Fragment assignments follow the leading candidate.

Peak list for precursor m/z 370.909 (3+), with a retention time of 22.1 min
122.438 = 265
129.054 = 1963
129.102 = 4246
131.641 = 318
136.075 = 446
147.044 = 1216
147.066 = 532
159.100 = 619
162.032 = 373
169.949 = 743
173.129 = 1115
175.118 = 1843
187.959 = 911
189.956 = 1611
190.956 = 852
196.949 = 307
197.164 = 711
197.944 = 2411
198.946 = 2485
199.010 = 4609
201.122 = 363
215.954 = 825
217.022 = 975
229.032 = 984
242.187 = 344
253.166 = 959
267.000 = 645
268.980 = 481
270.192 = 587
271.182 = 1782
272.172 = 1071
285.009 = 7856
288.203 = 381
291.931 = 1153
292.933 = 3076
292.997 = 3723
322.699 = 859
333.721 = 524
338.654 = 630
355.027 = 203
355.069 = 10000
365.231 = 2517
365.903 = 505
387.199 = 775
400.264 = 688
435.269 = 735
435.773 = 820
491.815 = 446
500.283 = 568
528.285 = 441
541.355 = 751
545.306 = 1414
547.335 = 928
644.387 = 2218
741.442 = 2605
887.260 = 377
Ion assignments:
175.118  y1 +R
272.172  y2 +P
400.264  y3 +K
547.335  y4 +F
644.387  y5 +P
322.699  y5 2+
741.442  y6 +P
435.269  y7 2+ +K
491.815  y8 2+ +I
242.187  b2 +KI
365.231  p-NH3 3+
435.773  y7 2+ M+1
Best match: KIKPPFKPR, confident
Mods: none; Cleavages seen: 8 of 8; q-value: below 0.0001; Observed mass: 1109.705 Da; Residues the ladder does not order: none

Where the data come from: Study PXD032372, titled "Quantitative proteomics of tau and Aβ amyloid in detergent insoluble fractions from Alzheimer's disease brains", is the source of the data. Material from Homo sapiens was analysed. Sample details: material: frontal cortex; clinical group: Alzheimer's disease. Peptides were generated by digestion with trypsin. The instrument in this experiment was Orbitrap Eclipse; ions were fragmented by HCD.